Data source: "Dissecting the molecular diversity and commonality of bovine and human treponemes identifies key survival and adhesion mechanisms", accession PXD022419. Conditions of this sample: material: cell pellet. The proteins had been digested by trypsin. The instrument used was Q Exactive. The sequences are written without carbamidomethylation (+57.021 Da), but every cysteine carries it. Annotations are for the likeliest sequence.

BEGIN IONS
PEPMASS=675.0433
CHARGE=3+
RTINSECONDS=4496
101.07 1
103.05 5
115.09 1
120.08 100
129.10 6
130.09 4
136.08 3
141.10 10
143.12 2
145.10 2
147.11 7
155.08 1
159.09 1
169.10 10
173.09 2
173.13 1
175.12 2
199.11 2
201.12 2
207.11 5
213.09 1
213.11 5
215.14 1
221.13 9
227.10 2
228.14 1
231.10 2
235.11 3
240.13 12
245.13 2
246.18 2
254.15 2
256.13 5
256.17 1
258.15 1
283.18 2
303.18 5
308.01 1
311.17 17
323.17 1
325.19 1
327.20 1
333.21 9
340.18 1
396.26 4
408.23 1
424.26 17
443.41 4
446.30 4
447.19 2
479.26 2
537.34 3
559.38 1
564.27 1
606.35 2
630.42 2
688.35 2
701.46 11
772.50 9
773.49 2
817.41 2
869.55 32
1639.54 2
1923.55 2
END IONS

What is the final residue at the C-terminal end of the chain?
Lysine, K.

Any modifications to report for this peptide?
No modifications to list.

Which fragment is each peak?
147.11 (y1) | 246.18 (y2) | 333.21 (y3) | 446.30 (y4) | 559.38 (y5) | 630.42 (y6) | 701.46 (y7) | 772.50 (y8) | 869.55 (y9) | 235.11 (b2) | 564.27 (b5) | 129.10 (y1-H2O) | 130.09 (y1-NH3) | 215.14 (y4-NH3²⁺) | 447.19 (b4-H2O) | 817.41 (b8-H2O) | 207.11 (a2) | 141.10 (internal-PA-CO) | 145.10 (internal-TA-CO) | 155.08 (internal-TA-H2O) | 169.10 (internal-PA) | 173.09 (internal-TA) | 173.13 (internal-IS-CO) | 201.12 (internal-IS) | 213.09 (internal-TE-H2O) | 231.10 (internal-TE) | 240.13 (internal-PAA) | 245.13 (internal-FP) | 311.17 (internal-PAAA) | 327.20 (internal-AAAL) | 424.26 (internal-PAAAL) | 537.34 (internal-PAAALI) | 120.08 (imm. F)

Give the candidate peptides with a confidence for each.
1. FSTEVGLTATFPAAALISVK: 0.99

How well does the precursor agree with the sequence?
From the calculated m/z, 675.0419, an error of +2.1 ppm follows.